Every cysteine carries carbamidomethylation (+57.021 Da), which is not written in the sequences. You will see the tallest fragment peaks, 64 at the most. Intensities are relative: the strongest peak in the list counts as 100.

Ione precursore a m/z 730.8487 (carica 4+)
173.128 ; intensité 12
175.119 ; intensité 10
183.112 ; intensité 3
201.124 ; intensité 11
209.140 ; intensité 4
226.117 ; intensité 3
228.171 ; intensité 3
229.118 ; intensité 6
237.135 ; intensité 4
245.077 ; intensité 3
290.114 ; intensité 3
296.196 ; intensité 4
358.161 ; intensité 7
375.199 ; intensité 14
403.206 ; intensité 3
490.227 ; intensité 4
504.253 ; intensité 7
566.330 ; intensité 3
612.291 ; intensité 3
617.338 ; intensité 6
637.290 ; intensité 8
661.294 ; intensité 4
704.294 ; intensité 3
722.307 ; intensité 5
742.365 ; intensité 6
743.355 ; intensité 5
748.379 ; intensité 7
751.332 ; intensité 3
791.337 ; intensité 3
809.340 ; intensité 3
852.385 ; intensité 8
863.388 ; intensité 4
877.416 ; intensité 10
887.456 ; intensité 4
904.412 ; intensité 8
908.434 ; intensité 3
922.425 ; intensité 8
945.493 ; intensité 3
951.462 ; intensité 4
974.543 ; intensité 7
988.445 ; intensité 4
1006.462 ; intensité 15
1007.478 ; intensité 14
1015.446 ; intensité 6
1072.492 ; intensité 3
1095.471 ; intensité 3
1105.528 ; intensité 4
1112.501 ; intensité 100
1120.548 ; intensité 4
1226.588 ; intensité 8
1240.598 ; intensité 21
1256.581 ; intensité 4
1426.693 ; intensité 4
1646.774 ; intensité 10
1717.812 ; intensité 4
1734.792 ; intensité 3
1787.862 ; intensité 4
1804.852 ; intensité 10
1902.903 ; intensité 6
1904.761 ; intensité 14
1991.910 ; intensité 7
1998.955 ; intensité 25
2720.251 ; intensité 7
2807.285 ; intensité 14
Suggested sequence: LSLEGD[Dehydrated]HSTPPSAYGSVKPYTNFDAER (0.45); alternatively LSLEGDHS[Dehydrated]TPPSAYGSVKPYTNFDAER (0.20); alternatively LSLE[Dehydrated]GDHSTPPSAYGSVKPYTNFDAER (0.15); alternatively LSLEGDHST[Dehydrated]PPSAYGSVKPYTNFDAER (0.05)
Measured neutral mass: 2919.366 Da
Explained peaks, assuming the first: y(9) = 1112.50, y(18) = 1998.96, y(10) = 1240.60, y(3) = 375.20, y(26) = 2807.29, a(2) = 173.13, b(2) = 201.12, y(16) = 1804.85, y(1) = 175.12, y(14) = 1646.77, b(9) = 922.43, y(5) = 637.29, b(9)-H2O = 904.41, y(7) = 852.39, y(25) = 2720.25, y(13)²⁺ = 742.37, y(8) = 1015.45, y(15) = 1717.81, b(3)-H2O = 296.20, y(17)²⁺ = 951.46, y(12) = 1426.69, y(4) = 490.23, b(13)-H2O = 1256.58, y(9)-NH3 = 1095.47, y(10)-NH3²⁺ = 612.29, b(2)-H2O = 183.11, y(6) = 751.33, internal VK = 228.17

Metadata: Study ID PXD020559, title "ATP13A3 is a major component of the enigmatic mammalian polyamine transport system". The sample derives from Cricetulus griseus. The sample: strain: CHO cells; material: cells; extract: membrane fraction. Peptides were produced with trypsin as the protease. Mass spectrometer: Q Exactive HF. The peak lists were processed by MaxQuant, which moves fragments of known charge to their 1+ m/z.